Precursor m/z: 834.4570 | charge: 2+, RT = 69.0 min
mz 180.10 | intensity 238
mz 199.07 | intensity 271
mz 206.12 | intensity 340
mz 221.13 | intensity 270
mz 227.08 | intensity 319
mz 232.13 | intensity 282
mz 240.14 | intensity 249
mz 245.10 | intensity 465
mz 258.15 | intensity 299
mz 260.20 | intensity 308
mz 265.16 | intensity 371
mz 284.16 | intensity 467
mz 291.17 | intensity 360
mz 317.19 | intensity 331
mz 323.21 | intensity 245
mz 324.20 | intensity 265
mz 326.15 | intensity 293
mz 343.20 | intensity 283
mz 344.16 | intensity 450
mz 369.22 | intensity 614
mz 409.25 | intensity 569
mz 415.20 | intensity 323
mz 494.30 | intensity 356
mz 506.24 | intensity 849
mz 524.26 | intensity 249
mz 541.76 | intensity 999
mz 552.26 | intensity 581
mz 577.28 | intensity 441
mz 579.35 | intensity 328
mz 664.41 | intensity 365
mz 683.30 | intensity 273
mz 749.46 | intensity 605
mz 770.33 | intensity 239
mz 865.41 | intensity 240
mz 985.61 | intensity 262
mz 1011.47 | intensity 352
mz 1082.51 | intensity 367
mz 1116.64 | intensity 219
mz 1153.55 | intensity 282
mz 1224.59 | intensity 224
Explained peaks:
| m/z | ion |
|---|---|
| 260.20 | y2 +LK |
| 985.61 | y10 |
| 1116.64 | y11 +M |
| 245.10 | b2 +(+26)-MS |
| 344.16 | b3 +V |
| 415.20 | b4 +A |
| 552.26 | b5 +H |
| 683.30 | b6 +M |
| 770.33 | b7 +S |
| 1011.47 | b9 +LQ |
| 506.24 | b9++ |
| 1082.51 | b10 +A |
| 541.76 | b10++ |
| 1153.55 | b11 +A |
| 577.28 | b11++ |
| 1224.59 | b12 +A |
| 227.08 | b2-H2O |
| 326.15 | b3-H2O |
| 865.41 | b8-H2O |
| 524.26 | a5 |
Candidates, best first: {"(+26)-MSVAHMSLQAAAALLK": "likely, 75%"}
Neutral mass: 1666.899 Da

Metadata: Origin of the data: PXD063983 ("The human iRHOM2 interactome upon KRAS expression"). The origin of the sample is Homo sapiens. Recorded for this sample: material: cells (anti-HA immunoprecipitate); genotype: HA-iRhom2 wild type; treatment: GFP control; medium: DMEM high glucose with 10% FBS; extract: anti-HA pull-down, on-bead tryptic digest. Proteins were proteolysed with trypsin. Recorded with HCD fragmentation (instrument: Q Exactive).